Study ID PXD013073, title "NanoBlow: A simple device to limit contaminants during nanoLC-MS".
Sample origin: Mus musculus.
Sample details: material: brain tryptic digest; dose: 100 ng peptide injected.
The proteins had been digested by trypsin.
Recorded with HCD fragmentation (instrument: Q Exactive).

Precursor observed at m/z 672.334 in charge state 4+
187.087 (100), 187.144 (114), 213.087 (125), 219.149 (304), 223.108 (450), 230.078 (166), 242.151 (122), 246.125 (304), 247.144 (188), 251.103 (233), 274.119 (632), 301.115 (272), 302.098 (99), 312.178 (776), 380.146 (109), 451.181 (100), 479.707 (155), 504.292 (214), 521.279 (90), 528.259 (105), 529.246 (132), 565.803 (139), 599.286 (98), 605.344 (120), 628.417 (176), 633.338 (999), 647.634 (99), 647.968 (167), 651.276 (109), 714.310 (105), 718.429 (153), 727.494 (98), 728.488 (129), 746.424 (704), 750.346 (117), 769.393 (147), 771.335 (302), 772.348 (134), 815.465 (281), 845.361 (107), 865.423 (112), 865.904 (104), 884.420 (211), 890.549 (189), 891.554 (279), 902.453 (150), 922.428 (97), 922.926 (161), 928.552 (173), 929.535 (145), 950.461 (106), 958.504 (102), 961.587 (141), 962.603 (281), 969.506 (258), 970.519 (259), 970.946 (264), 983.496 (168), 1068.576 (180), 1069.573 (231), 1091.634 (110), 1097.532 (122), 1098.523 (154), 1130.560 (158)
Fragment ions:
ion	m/z
y2	312.178
b4	504.292
y4	528.259
y5	599.286
a5	605.344
b5	633.338
y17³⁺	647.634
y17³⁺ M+1	647.968
y6	714.310
a6	718.429
b6	746.424
y7	771.335
y8	884.420
y16²⁺	922.428
y16²⁺ M+1	922.926
b8	958.504
y17²⁺	970.946
y9	983.496
y10	1130.560
Peptide matches:
* RFTVELPDC[Carbamidomethyl]SLTHFVLGDATDHR | 0.99
Modifications: carbamidomethylation on C9
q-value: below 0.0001
Precursor neutral mass: 2685.307 Da
Residues whose order the peaks leave open: R1-V4, C9-H13, T20-D21, H22-R23
Probably co-isolated: SYEAYVLNIIR/2 at m/z 670.87, with b2 251.103, b3 380.146, b4 451.181, y5 628.417, y7 890.549, y8 961.587